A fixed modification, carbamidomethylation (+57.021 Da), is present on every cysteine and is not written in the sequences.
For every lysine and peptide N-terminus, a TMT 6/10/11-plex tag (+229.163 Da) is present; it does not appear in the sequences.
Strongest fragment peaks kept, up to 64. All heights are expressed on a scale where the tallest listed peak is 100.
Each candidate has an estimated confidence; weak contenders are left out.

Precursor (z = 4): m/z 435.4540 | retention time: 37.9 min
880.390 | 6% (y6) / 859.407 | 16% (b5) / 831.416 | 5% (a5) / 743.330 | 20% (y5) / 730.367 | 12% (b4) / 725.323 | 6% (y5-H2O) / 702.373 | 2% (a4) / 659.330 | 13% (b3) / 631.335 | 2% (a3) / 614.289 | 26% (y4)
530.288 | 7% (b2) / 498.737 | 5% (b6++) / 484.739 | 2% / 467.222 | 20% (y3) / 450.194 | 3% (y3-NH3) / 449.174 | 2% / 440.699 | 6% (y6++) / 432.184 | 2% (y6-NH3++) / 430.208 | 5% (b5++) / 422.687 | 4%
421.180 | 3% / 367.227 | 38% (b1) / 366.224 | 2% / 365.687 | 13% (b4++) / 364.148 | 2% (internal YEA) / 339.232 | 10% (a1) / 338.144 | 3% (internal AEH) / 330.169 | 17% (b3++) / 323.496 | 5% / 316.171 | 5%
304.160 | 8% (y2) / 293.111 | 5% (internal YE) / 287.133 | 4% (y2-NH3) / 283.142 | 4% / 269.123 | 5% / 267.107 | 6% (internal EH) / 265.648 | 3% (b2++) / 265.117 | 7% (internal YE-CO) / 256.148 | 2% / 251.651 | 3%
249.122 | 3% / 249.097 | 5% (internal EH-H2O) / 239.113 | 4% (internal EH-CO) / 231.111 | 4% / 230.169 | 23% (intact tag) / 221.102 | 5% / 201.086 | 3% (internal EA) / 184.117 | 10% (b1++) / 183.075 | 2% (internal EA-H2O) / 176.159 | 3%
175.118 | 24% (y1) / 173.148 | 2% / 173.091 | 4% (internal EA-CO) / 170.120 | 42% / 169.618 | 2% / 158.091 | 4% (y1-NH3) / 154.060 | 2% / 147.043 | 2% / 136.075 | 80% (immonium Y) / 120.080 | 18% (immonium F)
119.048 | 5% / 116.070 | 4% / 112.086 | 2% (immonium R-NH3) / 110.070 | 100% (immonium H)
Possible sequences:
* HYEAEHEFYER	0.99
Error: -4.6 ppm
Backbone bonds with an ion: 10 of 10
Precursor neutral mass: 1737.787 Da

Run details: Protease: trypsin. Spectra were acquired by HCD fragmentation.